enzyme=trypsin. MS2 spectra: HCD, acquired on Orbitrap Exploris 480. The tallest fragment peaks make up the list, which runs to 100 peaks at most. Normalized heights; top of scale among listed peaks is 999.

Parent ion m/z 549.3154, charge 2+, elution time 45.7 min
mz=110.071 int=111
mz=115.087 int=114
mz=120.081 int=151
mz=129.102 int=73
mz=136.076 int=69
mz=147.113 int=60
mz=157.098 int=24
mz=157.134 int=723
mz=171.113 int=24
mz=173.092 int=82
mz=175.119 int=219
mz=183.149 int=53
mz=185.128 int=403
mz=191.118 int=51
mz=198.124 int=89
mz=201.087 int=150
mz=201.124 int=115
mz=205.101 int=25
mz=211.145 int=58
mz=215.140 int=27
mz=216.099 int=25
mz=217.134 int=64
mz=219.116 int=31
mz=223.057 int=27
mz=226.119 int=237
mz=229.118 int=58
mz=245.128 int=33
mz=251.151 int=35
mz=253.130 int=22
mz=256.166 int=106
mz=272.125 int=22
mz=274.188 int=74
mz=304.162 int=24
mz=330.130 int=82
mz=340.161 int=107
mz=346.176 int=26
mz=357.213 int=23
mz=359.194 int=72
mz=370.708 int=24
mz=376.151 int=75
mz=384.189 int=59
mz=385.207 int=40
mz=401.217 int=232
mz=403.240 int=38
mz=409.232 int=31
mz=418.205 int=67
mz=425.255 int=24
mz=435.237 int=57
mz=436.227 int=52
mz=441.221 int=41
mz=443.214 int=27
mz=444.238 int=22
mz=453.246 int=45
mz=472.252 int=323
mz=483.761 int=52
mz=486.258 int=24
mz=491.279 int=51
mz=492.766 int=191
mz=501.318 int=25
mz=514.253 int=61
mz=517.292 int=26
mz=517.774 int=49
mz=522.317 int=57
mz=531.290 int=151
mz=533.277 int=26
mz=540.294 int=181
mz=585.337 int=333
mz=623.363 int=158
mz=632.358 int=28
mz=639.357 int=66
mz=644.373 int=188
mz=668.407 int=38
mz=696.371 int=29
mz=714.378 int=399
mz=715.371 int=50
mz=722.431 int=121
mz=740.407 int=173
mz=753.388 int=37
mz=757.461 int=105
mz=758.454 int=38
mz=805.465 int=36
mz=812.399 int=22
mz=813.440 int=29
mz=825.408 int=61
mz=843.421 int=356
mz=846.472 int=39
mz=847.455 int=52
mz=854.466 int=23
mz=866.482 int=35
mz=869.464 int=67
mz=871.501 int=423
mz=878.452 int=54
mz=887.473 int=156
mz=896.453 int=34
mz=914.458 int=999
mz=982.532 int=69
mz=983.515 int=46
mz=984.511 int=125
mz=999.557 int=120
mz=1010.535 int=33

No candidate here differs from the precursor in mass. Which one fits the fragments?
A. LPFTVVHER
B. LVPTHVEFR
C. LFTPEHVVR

Best fit: A
How many b and y ions match? 12 for A, 3 for B and 5 for C.

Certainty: 90%
Annotation: 175.119 -> y1+, 304.162 -> y2+, 441.221 -> y3+, 540.294 -> y4+, 639.357 -> y5+, 740.407 -> y6+, 370.708 -> y6++, 887.473 -> y7+, 444.238 -> y7++, 984.511 -> y8+, 492.766 -> y8++, 211.145 -> b2+, 869.464 -> y7-H2O+, 435.237 -> y7-H2O++, 483.761 -> y8-H2O++, 453.246 -> b8-H2O++, 183.149 -> a2+, 110.071 -> immonium H, 120.081 -> immonium F
Further peaks fit a co-eluting peptide: AIAEELAPER, charge 2, m/z 549.79; its peaks: 185.128 -> b2+, 256.166 -> b3+, 385.207 -> b4+, 401.217 -> y3+, 472.252 -> y4+, 514.253 -> b5+, 585.337 -> y5+, 714.378 -> y6+, 843.421 -> y7+, 914.458 -> y8+